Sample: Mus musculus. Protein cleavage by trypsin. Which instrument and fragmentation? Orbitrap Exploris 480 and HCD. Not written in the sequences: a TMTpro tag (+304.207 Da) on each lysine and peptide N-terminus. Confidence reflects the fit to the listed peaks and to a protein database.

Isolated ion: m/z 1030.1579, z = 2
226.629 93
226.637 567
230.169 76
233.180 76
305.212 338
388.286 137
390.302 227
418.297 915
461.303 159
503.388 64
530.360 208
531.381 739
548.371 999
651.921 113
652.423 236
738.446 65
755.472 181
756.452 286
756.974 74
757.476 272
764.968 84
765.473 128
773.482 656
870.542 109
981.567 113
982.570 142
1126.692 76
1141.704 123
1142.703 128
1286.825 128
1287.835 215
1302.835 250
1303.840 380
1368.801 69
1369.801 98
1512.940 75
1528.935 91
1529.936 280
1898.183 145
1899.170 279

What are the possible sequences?
LLPEPKPQPK
Assignment confidence: firm

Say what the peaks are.
- 548.371: y2+ +PK
- 773.482: y4+ +PQ
- 1302.835: y6+ +PK
- 651.921: y6++
- 1528.935: y8+ +PE
- 764.968: y8++
- 418.297: b1+ +L
- 531.381: b2+ +L
- 757.476: b4+ +PE
- 1286.825: b6+ +PK
- 530.360: y2-H2O+
- 755.472: y4-H2O+
- 756.452: y4-NH3+
- 390.302: a1+
- 503.388: a2+
- 981.567: int. PEPKPQ
- 305.212: cleaved tag
- 765.473: y8++ iso1
- 1303.840: y6+ iso1

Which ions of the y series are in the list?
y2, y4, y6 and y8.

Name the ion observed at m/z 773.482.
At m/z 773.482: y4+, corresponding to the last 4 residues (PQPK), charge 1+.